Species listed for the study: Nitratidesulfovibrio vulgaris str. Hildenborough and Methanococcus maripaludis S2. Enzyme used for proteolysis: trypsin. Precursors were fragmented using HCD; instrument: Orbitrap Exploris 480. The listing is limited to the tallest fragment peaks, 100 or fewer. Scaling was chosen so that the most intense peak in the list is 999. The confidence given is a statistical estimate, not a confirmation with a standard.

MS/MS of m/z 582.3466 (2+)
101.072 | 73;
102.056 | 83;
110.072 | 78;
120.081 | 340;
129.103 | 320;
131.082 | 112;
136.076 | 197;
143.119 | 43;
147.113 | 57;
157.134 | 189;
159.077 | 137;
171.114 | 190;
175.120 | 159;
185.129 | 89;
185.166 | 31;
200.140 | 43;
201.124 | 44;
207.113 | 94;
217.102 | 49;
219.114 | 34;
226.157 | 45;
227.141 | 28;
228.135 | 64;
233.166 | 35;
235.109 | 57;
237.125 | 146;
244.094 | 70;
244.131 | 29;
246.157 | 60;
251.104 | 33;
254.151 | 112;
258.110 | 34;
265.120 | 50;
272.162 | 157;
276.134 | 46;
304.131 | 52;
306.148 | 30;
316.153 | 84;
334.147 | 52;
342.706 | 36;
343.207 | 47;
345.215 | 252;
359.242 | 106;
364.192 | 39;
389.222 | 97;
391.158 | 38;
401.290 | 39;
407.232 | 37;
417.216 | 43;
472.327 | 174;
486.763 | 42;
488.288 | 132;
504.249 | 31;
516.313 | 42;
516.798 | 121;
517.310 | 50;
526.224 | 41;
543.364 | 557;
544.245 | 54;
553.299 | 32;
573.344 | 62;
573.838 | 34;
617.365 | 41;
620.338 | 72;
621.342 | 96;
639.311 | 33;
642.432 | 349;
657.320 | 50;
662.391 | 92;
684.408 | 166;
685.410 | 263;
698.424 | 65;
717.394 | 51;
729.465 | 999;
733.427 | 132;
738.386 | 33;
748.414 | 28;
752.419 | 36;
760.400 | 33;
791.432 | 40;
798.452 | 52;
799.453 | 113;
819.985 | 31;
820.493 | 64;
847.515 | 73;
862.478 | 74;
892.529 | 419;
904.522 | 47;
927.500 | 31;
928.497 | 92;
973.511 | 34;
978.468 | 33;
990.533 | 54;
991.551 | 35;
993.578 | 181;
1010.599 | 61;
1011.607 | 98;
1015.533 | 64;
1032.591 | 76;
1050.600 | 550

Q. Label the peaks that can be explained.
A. 175.120: y1 +R, 246.157: y2 +A, 359.242: y3 +L, 472.327: y4 +L, 543.364: y5 +A, 642.432: y6 +V, 729.465: y7 +S, 892.529: y8 +Y, 993.578: y9 +T, 1050.600: y10 +G, 171.114: b2 +IG, 272.162: b3 +T, 488.288: y9-H2O++, 1032.591: y10-H2O, 516.798: y10-H2O++, 254.151: b3-H2O, 417.216: b4-H2O, 504.249: b5-H2O, 143.119: a2, 573.344: parent-H2O++, 573.838: parent-NH3++, 131.082: int GT-CO, 157.134: int AL-CO, 159.077: int GT, 185.129: int AL, 237.125: int TY-CO, 251.104: int YS, 265.120: int TY, 136.076: imm. Y

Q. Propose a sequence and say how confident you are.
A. IGTYSVALLAR
Conf.: 0.99
Alternative assignments: n/a

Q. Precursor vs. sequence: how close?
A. We calculate m/z 582.3428, so the error is +6.6 ppm.